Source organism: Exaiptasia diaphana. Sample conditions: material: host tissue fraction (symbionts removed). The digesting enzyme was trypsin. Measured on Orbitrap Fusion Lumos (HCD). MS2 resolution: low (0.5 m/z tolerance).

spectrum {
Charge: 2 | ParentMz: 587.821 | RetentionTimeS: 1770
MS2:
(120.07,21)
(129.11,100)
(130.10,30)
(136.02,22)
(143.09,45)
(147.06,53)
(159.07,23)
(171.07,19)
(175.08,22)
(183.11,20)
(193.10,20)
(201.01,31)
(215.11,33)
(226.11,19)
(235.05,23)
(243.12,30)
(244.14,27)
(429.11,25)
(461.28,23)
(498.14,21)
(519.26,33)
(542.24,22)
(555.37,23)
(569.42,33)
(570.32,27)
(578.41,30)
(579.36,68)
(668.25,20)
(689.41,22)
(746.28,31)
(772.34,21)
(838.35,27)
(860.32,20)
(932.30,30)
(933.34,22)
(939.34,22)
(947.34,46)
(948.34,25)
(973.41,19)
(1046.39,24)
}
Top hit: KVDDVVSVADK
Reliability: 90%
Modified residues: none; Molecular formula: C50H87N13O19; Calculated monoisotopic mass: 1173.6241 Da; Share of listed intensity explained: 24%; Cleavages seen: 4 of 10; Source protein: peptidylprolyl isomerase (A0A913Y6A7); Location: 208-218; Measured neutral mass: 1173.627 Da; Order not shown by the fragments: D3-V6, S7-D10
Assigned peaks:
147.06	y(1)
519.26	y(5)
947.34	y(9)
1046.39	y(10)
129.11	y(1)-H2O
948.34	y(9) isotope